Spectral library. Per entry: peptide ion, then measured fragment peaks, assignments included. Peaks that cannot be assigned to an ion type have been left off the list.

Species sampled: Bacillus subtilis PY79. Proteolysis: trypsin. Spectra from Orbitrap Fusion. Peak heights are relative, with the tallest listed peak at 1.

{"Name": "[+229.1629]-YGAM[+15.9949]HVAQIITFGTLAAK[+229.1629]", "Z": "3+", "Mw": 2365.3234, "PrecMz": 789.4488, "mz": [805.390, 1103.560, 975.494, 904.458, 230.171, 1039.553, 741.390, 668.330, 777.392, 376.277, 518.352, 447.315, 110.071, 911.498, 1037.623, 840.464, 936.576, 604.332, 521.294, 1075.559, 631.437, 1150.710, 732.484, 608.823, 136.076], "abundance": [1.00, 0.73, 0.64, 0.55, 0.52, 0.42, 0.40, 0.40, 0.35, 0.34, 0.32, 0.29, 0.27, 0.26, 0.24, 0.24, 0.19, 0.17, 0.16, 0.16, 0.14, 0.07, 0.07, 0.06, 0.06], "label": ["b5", "b8", "b7", "b6", "whole tag", "b8-CH4SO", "b5-CH4SO", "b4", "a5", "y1", "y3", "y2", "imm H", "b7-CH4SO", "y8", "b6-CH4SO", "y7", "b4-CH4SO", "b3", "a8", "y4", "y9", "y5", "b9++", "imm Y"]}
Reliability: near certain

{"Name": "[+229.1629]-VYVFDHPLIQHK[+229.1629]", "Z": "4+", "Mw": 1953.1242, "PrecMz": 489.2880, "mz": [376.277, 853.468, 230.171, 110.072, 990.527, 513.336, 492.303, 591.373, 624.369, 964.616, 120.081, 329.240, 211.145, 183.150, 1200.665, 1172.670, 962.532, 136.076, 754.479, 641.395, 738.441, 947.590], "abundance": [1.00, 0.94, 0.74, 0.73, 0.63, 0.62, 0.45, 0.37, 0.32, 0.31, 0.25, 0.21, 0.21, 0.20, 0.18, 0.17, 0.17, 0.16, 0.14, 0.13, 0.11, 0.10], "label": ["y1", "b5", "whole tag", "imm H", "b6", "y2", "b2", "b3", "y3-NH3", "y6", "imm F", "b1", "int PL", "int PL-CO", "b8", "a8", "a6", "imm Y", "y4", "y3", "b4", "y6-NH3"]}
Reliability: near certain

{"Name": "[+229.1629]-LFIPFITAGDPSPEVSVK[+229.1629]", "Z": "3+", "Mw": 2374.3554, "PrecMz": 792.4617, "mz": [603.409, 490.325, 847.530, 376.277, 562.379, 230.171, 887.543, 661.447, 1071.627, 343.256, 575.415, 475.346, 790.489], "abundance": [1.00, 0.63, 0.61, 0.60, 0.48, 0.44, 0.40, 0.31, 0.25, 0.19, 0.17, 0.15, 0.11], "label": ["b3", "b2", "b5", "y1", "y3", "whole tag", "y6", "y4", "y8", "b1", "a3", "y2", "y5"]}
Reliability: near certain